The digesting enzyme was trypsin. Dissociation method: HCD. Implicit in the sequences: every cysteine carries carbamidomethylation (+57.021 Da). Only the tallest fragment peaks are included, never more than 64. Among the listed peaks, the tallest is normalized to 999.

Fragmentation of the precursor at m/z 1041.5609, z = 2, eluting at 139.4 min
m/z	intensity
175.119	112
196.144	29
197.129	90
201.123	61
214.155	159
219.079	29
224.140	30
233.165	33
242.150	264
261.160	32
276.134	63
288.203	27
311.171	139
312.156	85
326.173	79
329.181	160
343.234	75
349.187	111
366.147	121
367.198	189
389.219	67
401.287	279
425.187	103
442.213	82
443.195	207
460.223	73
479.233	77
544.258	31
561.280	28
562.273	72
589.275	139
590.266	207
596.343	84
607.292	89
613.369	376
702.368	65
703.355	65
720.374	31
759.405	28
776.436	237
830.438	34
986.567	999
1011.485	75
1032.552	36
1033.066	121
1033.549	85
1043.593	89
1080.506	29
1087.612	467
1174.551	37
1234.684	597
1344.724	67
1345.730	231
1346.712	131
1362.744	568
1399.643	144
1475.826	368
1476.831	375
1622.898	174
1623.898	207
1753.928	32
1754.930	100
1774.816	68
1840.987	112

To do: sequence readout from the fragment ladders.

With m/z 1041.5609 and charge 2+, the precursor has a neutral mass of 2081.107 Da.

y ions, from the C-terminus, starting at water plus a proton (19.018):
y1 175.119: +156.101 = R
y2 288.203: +113.084 = L/I
y3 401.287: +113.084 = L/I
y5 613.369: +212.082 = possibly D + P
y6 776.436: +163.067 = Y
y8 986.567: +210.131 = possibly L/I + P
y9 1087.612: +101.045 = T
y10 1234.684: +147.072 = F
y11 1362.744: +128.060 = Q
y12 1475.826: +113.082 = L/I
y13 1622.898: +147.072 = F
y14 1753.928: +131.030 = M
Step from the final y ion to the whole peptide (MH+): 328.19 = a stretch of undetermined residues

b series read N-terminus first; origin at a proton (1.007):
b2 242.150: +241.143 = possibly L/I + Q
b3 329.181: +87.031 = S
b4 460.223: +131.042 = M
b5 607.292: +147.069 = F
b6 720.374: +113.082 = L/I

Sequence with mass gaps: <gap 241.143>SMFLQFT<gap 210.131>Y<gap 212.082>LLR. L = Leu or Ile.

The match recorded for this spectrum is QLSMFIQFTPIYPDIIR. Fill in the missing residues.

QL accounts for the 241.143 gap (calc. 241.143).
PI accounts for the 210.131 gap (calc. 210.137).
PD accounts for the 212.082 gap (calc. 212.080).
Peptide mass: 2081.102 Da (calculated).

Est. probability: 99%
Assigned peaks: 175.119 y1 +R; 288.203 y2 +I; 401.287 y3 +I; 613.369 y5 +PD; 776.436 y6 +Y; 986.567 y8 +PI; 1087.612 y9 +T; 1234.684 y10 +F; 1362.744 y11 +Q; 1475.826 y12 +I; 1622.898 y13 +F; 1753.928 y14 +M; 242.150 b2 +QL; 329.181 b3 +S; 460.223 b4 +M; 607.292 b5 +F; 720.374 b6 +I; 596.343 y5-NH3; 759.405 y6-NH3; 1344.724 y11-H2O; 1345.730 y11-NH3; 224.140 b2-H2O; 311.171 b3-H2O; 312.156 b3-NH3; 442.213 b4-H2O; 443.195 b4-NH3; 589.275 b5-H2O; 590.266 b5-NH3; 702.368 b6-H2O; 703.355 b6-NH3; 214.155 a2; 1032.552 prec-H2O^2+; 201.123 internal LS; 219.079 internal SM; 233.165 internal FI-CO; 261.160 internal FI; 276.134 internal QF; 326.173 internal PDI; 366.147 internal SMF; 389.219 internal FIQ; 479.233 internal LSMF; 1476.831 y12 iso1; 1623.898 y13 iso1